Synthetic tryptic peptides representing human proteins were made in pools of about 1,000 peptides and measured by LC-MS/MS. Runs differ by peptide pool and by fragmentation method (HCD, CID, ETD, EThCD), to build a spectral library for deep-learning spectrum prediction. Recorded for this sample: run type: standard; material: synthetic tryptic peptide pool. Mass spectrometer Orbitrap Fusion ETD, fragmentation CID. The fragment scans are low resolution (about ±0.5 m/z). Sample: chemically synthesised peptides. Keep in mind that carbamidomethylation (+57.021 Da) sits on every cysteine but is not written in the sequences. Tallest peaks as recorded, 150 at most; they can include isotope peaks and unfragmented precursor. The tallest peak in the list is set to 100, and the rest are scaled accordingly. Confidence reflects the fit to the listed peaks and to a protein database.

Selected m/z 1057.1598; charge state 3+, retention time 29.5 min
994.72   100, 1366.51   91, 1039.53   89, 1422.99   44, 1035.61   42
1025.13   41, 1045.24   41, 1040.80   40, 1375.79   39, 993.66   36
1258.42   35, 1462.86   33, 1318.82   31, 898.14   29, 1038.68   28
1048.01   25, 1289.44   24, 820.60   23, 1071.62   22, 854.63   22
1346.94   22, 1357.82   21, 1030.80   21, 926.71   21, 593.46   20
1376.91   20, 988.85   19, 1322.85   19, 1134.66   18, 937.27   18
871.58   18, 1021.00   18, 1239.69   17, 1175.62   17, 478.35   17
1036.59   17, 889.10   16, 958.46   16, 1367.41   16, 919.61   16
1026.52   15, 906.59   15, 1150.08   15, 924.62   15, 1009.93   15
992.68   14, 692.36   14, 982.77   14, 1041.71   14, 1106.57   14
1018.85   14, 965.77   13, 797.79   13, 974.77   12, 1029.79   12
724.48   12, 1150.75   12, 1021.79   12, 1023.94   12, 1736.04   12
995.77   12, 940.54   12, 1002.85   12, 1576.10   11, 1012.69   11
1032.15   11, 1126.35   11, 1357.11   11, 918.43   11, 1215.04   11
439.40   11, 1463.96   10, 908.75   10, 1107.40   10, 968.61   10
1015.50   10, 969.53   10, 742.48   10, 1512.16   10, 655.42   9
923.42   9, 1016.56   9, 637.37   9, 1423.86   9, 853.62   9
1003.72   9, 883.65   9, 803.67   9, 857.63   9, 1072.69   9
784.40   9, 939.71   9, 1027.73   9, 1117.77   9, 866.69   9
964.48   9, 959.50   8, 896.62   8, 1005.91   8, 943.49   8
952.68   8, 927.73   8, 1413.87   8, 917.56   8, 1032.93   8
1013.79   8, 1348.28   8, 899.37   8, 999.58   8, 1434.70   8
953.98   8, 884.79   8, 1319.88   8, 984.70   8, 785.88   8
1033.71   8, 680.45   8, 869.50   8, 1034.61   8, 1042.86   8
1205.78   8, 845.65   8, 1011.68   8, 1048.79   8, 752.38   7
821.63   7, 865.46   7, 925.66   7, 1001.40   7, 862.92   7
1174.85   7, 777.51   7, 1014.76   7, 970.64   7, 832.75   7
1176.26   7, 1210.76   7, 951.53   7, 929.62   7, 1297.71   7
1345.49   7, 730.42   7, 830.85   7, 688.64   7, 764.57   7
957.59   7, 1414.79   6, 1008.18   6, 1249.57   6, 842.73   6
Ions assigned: 478.35 y4+, 593.46 y5+ +D, 692.36 y6+ +V, 820.60 y7+ +Q, 919.61 y8+ +V, 1134.66 y10+ +SQ, 1318.82 y12+ +PS, 1375.79 y13+ +G, 688.64 y13++, 1462.86 y14+ +S, 1736.04 y16+ +CL, 937.27 y17++ +H, 1258.42 y23++, 1322.85 y24++ +E, 1366.51 y25++ +S, 1422.99 y26++ +L, 994.72 y27+++ +H, 439.40 b4+, 655.42 b6+ +SE, 742.48 b7+ +S, 871.58 b8+ +E, 958.46 b9+ +S, 1071.62 b10+ +L, 1297.71 b12+ +PE, 1434.70 b13+ +H, 854.63 b15++ +CL, 898.14 b16++ +S, 926.71 b17++ +G, 1018.85 b19++ +PS, 1126.35 b21++ +SQ, 1175.62 b22++ +V, 1239.69 b23++ +Q, 1289.44 b24++ +V, 1346.94 b25++ +D, 1205.78 y22-H2O++, 724.48 b7-H2O+, 940.54 b9-H2O+, 845.65 b15-H2O++, 821.63 y7+ isotope, 959.50 b9+ isotope, 1072.69 b10+ isotope, 1319.88 y12+ isotope, 1376.91 y13+ isotope, 1463.96 y14+ isotope
Top candidate: STHLSESESLPEHCLSGPSSQVQVDTTEK
Probability correct: 99%
Calculated mass: 3168.4517 Da; Precursor error: +1.8 ppm; Share of listed intensity explained: 41%; Backbone bonds with an ion: 20 of 28; Order not shown by the fragments: S1-T2, P11-E12, C14-L15, P18-S19, S20-Q21, T26-K29